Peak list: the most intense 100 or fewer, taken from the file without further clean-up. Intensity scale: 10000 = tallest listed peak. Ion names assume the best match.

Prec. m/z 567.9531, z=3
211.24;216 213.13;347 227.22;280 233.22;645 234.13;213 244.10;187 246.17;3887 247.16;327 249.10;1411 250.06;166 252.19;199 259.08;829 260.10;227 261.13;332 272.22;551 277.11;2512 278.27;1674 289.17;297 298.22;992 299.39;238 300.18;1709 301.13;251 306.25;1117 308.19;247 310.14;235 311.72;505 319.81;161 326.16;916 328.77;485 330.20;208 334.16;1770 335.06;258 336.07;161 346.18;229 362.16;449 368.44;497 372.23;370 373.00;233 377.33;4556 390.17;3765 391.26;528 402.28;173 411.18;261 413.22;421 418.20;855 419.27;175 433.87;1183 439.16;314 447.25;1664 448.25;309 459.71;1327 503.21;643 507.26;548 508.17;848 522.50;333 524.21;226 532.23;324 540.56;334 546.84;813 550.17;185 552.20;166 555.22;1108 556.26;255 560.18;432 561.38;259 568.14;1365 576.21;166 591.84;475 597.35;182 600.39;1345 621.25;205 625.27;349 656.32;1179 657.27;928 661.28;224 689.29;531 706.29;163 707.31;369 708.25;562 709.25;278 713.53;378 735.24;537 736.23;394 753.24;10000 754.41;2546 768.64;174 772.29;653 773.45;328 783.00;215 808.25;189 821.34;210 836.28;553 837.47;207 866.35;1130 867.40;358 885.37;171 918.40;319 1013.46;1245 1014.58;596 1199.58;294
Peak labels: 246.17 y_2 +AR; 418.20 y_4 +GD; 555.22 y_5 +H; 656.32 y_6 +T; 753.24 y_7 +P; 377.33 y_7 2+; 866.35 y_8 +I; 433.87 y_8 2+; 1013.46 y_9 +F; 507.26 y_9 2+; 1199.58 y_10 +W; 600.39 y_10 2+; 713.53 y_12 2+ +IL; 277.11 b_2 +M[Oxidation]E; 390.17 b_3 +I; 503.21 b_4 +L; 689.29 b_5 +W; 259.08 b_2-H2O; 249.10 a_2; 362.16 a_3; 391.26 b_3 isotope; 419.27 y_4 isotope; 556.26 y_5 isotope; 754.41 y_7 isotope; 867.40 y_8 isotope; 1014.58 y_9 isotope
Candidates:
1. M[Oxidation]EILWFIPTHGDAR [0.99]
Molecular formula: C78H116N20O21S
Error: +1.8 ppm
Cleavages seen: 10 of 13
Precursor neutral mass: 1700.837 Da

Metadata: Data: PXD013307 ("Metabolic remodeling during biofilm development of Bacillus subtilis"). The sample derives from Bacillus subtilis subsp. subtilis NCIB 3610 = ATCC 6051 = DSM 10. Protein digestion was performed with trypsin. Method used for fragmentation: HCD. Fragment m/z values are accurate only to about 0.5.